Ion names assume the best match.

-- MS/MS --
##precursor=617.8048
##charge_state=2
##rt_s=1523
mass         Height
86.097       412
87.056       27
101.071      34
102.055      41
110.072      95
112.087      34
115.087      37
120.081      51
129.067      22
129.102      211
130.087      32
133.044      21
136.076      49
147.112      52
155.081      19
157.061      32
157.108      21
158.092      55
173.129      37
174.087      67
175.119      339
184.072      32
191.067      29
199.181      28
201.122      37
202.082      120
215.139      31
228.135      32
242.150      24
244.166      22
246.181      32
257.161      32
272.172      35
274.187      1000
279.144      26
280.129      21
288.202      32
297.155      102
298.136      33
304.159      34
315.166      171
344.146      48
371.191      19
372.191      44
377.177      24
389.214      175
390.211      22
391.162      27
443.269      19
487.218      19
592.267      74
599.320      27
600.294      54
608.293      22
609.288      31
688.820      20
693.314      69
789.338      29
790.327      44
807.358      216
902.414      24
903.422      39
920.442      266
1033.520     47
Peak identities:
* 175.119 = y1
* 377.177 = y3
* 592.267 = y5
* 693.314 = y6
* 807.358 = y7
* 920.442 = y8
* 1033.520 = y9
* 202.082 = b2
* 315.166 = b3
* 157.108 = y1-H2O
* 158.092 = y1-NH3
* 790.327 = y7-NH3
* 903.422 = y8-NH3
* 184.072 = b2-H2O
* 297.155 = b3-H2O
* 298.136 = b3-NH3
* 87.056 = a1
* 174.087 = a2
* 609.288 = precursor-NH3++
* 173.129 = int(SI-CO)
* 201.122 = int(SI)
* 228.135 = int(LN)
* 86.097 = immonium L/I
* 101.071 = immonium Q
* 112.087 = immonium R-NH3
Sequence: NSILNTSQSDR 99%
Elemental formula: C48H83N17O21 | Precursor mass error: +0.1 ppm | Measured neutral mass: 1233.595 Da | Residues whose order the peaks leave open: N1-S2, S7-Q8, S9-D10

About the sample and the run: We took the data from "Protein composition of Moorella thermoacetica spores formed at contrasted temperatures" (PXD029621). The sample analysed here came from Moorella thermoacetica ATCC 39073. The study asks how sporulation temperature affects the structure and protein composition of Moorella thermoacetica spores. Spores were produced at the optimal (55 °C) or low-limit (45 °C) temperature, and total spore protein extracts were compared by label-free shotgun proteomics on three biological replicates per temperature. For digestion, trypsin was used. Data were collected with HCD fragmentation on Exactive Plus.